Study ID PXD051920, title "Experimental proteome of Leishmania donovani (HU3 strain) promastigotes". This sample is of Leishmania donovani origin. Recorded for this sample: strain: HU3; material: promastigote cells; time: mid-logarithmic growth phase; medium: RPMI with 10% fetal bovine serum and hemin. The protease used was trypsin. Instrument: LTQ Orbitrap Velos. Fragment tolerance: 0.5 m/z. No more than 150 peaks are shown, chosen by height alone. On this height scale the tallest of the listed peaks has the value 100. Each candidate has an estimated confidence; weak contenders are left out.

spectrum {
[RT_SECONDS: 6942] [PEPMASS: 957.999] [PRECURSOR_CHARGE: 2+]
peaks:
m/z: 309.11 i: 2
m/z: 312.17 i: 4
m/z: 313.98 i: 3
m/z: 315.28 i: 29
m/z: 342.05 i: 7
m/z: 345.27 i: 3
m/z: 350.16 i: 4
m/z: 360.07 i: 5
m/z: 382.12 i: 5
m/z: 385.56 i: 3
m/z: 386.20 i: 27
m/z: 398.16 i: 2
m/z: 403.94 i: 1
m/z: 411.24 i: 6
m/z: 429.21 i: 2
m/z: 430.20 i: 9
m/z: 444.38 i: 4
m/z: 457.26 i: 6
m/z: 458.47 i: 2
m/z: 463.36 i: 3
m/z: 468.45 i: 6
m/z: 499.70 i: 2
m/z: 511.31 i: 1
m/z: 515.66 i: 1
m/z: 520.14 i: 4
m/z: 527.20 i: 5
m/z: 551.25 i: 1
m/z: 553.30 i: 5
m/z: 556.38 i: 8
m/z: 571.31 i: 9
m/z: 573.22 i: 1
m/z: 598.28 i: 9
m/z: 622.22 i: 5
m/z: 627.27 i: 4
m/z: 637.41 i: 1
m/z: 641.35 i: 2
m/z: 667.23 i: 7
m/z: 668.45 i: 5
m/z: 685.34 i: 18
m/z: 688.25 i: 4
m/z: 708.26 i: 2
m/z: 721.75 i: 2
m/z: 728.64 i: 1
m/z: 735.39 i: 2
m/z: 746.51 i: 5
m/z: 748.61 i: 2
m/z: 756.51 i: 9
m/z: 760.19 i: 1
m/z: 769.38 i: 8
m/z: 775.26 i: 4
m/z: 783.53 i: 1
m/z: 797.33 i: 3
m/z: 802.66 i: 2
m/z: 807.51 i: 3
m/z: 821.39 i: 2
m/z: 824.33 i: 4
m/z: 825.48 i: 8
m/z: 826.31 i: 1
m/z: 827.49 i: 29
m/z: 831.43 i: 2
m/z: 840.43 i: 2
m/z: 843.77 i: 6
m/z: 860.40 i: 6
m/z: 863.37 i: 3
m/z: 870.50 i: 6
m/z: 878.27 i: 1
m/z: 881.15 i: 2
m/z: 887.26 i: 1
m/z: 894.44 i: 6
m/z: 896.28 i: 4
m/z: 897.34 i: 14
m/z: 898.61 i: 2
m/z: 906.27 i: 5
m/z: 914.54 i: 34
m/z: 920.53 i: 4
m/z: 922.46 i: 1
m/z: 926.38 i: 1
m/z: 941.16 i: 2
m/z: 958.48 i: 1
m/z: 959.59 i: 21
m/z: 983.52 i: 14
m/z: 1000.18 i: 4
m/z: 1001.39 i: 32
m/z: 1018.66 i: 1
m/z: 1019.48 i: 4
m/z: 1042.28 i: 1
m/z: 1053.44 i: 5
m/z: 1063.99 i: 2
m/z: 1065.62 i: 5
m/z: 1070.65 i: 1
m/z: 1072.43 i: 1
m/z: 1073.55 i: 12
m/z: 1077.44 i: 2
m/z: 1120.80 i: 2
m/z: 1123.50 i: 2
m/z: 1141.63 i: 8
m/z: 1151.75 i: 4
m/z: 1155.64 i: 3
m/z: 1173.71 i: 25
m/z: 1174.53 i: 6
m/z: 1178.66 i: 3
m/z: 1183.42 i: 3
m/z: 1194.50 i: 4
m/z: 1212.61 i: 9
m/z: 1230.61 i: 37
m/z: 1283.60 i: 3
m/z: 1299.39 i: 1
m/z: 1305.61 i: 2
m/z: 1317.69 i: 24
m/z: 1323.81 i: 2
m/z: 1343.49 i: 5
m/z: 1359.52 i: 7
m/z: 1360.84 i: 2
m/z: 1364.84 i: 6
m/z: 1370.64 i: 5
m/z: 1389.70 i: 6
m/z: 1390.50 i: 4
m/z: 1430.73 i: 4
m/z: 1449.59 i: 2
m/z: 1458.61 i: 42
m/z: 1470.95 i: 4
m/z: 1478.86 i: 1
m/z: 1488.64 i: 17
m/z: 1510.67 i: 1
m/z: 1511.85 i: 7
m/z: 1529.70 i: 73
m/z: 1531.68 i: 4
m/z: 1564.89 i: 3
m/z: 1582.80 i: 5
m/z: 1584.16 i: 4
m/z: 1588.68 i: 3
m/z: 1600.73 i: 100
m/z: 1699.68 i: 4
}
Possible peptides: {"DVAAAVASGTASSAAEVAAPAK": "99%"}
Theoretical neutral mass: 1913.9694 Da | Share of listed intensity explained: 59% | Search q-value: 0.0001 | Order not shown by the fragments: D1-V6, T10-S13, A15-E16, P20-K22
Peak annotations: 1600.73 -> b19, 1529.70 -> b18, 1458.61 -> b17, 1230.61 -> y14, 914.54 -> y10 or b11, 1001.39 -> y11 or b12, 827.49 -> y9, 315.28 -> y3, 386.20 -> y4, 1173.71 -> y13, 1317.69 -> y15, 685.34 -> y7 or b8, 983.52 -> b12-H2O or y11-H2O, 756.51 -> y8, 1212.61 -> b15-H2O or y14-H2O, 598.28 -> b7, 556.38 -> y6, 1141.63 -> b14-H2O, 825.48 -> b10-H2O, 457.26 -> y5, 1174.53 -> y13 isotope, 1370.64 -> y16-H2O, 527.20 -> b6, 1582.80 -> b19-H2O, 1430.73 -> a17, 1155.64 -> y13-H2O, 826.31 -> b10-H2O isotope